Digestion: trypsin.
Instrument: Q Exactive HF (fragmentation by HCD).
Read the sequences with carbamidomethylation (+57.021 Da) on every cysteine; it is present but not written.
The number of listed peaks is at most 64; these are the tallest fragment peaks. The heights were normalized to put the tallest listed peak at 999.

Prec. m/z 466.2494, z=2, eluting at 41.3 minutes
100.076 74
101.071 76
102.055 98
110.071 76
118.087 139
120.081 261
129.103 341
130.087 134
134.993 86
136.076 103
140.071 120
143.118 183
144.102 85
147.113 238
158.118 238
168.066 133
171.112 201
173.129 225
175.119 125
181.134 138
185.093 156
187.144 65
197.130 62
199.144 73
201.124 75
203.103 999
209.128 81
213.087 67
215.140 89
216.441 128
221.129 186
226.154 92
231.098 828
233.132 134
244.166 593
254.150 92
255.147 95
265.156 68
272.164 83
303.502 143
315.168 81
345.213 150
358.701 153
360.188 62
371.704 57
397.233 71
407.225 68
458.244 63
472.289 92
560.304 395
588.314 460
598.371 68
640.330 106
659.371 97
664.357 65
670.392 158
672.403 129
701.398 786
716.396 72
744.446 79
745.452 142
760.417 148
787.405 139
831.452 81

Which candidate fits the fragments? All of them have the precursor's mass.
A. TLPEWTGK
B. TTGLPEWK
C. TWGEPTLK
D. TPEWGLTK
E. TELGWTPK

Option E, TELGWTPK.

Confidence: confident
Fragment annotation: [(203.10, "a2+"), (231.10, "b2+"), (701.40, "y6+"), (244.17, "y2+"), (588.31, "y5+"), (129.10, "y1-H2O+"), (147.11, "y1+"), (345.21, "y3+"), (130.09, "y1-NH3+"), (102.06, "Imm-E"), (226.15, "y2-H2O+"), (213.09, "b2-H2O+")]